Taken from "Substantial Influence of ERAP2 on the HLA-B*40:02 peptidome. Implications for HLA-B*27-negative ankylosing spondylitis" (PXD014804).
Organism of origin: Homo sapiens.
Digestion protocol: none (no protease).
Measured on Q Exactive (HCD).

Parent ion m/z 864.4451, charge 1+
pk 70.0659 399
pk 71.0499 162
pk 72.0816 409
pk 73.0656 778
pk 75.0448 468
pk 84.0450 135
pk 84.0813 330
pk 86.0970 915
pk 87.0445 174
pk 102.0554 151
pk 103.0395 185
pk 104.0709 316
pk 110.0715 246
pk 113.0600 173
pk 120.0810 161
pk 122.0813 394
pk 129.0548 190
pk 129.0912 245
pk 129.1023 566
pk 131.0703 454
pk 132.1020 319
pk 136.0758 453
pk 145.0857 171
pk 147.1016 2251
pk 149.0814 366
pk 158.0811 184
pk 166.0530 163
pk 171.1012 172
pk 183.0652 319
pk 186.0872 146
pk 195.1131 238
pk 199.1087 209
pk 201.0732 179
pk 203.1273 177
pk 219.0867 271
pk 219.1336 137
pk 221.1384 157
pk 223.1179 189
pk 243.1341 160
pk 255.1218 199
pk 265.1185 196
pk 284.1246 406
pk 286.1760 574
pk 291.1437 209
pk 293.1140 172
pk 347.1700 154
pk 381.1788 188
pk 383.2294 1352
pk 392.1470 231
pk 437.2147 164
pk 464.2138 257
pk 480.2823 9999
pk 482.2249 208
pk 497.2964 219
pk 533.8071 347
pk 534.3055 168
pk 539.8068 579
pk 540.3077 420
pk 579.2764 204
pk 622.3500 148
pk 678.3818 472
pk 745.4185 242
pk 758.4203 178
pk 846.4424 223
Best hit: GEPTPPPGL - very strong, 99%
Theoretical neutral mass: 863.4389 Da | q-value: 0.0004 | Source protein: Kinesin-like protein KIFC1 (KIFC1, Q9BW19) | Protein positions: 323-331 | Precursor neutral mass: 863.438 Da | Residues the ladder does not order: G1-E2, P7-G8
Peak identities:
m/z 70.0659: P immonium
m/z 84.0450: E-H2O immonium
m/z 86.0970: L/I immonium
m/z 102.0554: E immonium
m/z 132.1020: y1
m/z 195.1131: int. PP
m/z 199.1087: int. PT
m/z 284.1246: b3
m/z 286.1760: y3
m/z 383.2294: y4
m/z 464.2138: b5-H2O
m/z 480.2823: y5
m/z 482.2249: b5
m/z 579.2764: b6
m/z 678.3818: y7
m/z 846.4424: precursor-H2O